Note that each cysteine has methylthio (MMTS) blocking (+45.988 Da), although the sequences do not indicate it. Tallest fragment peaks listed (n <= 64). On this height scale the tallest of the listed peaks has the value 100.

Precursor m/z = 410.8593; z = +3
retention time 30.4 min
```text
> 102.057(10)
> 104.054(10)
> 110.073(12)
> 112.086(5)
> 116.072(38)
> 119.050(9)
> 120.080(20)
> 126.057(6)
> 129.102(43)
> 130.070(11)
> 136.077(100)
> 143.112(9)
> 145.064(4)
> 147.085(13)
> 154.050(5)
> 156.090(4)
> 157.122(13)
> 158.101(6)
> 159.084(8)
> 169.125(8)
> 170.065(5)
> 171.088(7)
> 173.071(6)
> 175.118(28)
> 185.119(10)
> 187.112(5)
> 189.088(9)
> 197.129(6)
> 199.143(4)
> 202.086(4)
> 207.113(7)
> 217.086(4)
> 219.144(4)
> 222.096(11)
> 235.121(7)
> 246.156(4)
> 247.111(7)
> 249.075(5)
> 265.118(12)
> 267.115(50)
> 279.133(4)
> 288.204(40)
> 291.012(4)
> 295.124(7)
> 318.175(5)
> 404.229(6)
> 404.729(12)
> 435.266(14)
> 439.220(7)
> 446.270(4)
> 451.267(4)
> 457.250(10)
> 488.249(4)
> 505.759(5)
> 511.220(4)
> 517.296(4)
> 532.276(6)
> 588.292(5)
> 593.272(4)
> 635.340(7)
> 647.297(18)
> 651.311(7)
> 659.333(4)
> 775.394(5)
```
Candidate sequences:
- YEYKDEDLR 99%
PTMs: none
Formula: C54H79N13O20
Monoisotopic mass: 1229.5564 Da
Bond coverage: 5 of 8
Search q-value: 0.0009
Protein match: glutathione transferase (LOC102602353, M1B672)
Residues: 31-39
Precursor neutral mass: 1229.556 Da
What each peak is:
  112.086 imm. R-17
  136.077 imm. Y
  175.118 y1
  265.118 a2
  288.204 y2
  532.276 y4
  647.297 y5
  775.394 y6

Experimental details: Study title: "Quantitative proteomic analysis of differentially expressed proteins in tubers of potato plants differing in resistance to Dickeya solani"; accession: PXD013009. This one is from Solanum tuberosum. The digestion used trypsin. The data come from Q Exactive.